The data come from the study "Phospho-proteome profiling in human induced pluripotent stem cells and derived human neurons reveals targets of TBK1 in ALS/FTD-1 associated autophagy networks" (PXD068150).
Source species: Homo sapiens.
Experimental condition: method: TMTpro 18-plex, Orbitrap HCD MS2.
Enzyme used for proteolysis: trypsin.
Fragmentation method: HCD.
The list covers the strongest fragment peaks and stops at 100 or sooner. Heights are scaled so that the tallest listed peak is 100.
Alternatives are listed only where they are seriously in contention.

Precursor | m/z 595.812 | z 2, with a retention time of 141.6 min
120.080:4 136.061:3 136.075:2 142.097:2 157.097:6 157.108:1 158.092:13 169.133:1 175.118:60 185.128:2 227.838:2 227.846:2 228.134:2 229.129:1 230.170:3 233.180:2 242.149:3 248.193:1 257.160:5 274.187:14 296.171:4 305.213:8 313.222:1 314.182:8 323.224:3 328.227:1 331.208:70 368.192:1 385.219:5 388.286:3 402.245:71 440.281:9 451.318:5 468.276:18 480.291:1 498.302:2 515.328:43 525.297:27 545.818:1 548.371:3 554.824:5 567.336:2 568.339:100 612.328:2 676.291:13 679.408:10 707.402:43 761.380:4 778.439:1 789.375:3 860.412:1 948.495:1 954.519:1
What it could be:
  [TMTpro]-YGC[Trioxidation]LAGVR (prob. 0.90)
Modifications: a TMTpro tag on the N-terminus and trioxidation on C3
Monoisotopic mass: 1189.6086 Da
Explained intensity: 65%
Bonds covered: 7 of 7
From protein: Protein RCC2 (RCC2, Q9P258)
Location: 142-149
Order taken from the database: none
What each peak is: y1 = 175.118, y2 = 274.187, y3 = 331.208, y4 = 402.245, y5 = 515.328, b1 = 468.276, b2 = 525.297, b3 = 676.291, b4 = 789.375, b5 = 860.412, y1-H2O = 157.108, y1-NH3 = 158.092, y2-NH3 = 257.160, y3-NH3 = 314.182, y4-NH3 = 385.219, y5-NH3 = 498.302, a1 = 440.281, a4 = 761.380, internal-GV = 157.097, internal-LA = 185.128, internal-AGV = 228.134, internal-LAG = 242.149, immonium Y = 136.075, whole tag = 305.213